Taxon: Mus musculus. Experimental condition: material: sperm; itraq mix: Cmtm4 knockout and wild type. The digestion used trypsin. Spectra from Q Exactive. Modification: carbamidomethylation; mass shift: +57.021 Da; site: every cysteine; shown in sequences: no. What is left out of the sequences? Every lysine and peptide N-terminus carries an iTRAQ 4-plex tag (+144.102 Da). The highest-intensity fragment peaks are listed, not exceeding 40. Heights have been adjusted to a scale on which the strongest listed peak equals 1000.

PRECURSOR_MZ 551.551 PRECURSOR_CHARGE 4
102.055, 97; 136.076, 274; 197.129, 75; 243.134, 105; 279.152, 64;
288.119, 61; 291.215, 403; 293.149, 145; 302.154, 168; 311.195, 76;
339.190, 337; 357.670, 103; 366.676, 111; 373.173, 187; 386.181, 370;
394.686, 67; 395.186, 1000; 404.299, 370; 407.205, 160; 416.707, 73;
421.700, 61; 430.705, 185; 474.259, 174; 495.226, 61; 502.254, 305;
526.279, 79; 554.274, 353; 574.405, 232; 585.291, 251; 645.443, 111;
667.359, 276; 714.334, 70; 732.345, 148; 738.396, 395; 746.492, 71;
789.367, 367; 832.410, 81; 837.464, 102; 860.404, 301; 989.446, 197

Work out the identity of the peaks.
291.215	y1 +K
404.299	y2 +L
574.405	y4 +GL
645.443	y5 +A
746.492	y6 +T
407.205	b2 +FD
554.274	b3 +F
667.359	b4 +I
738.396	b5 +A
837.464	b6 +V
526.279	a3
136.076	immonium Y

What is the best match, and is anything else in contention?
#1 FDFIAVYDGPSTTAGLLK - very high, 99%

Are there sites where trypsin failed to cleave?
No missed cleavages.

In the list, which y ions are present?
y1, y2, y4, y5 and y6.

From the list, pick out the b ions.
b2, b3, b4, b5 and b6.

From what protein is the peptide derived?
CUB and zona pellucida-like domain-containing protein 1 (Cuzd1, P70412), residues 209 to 226.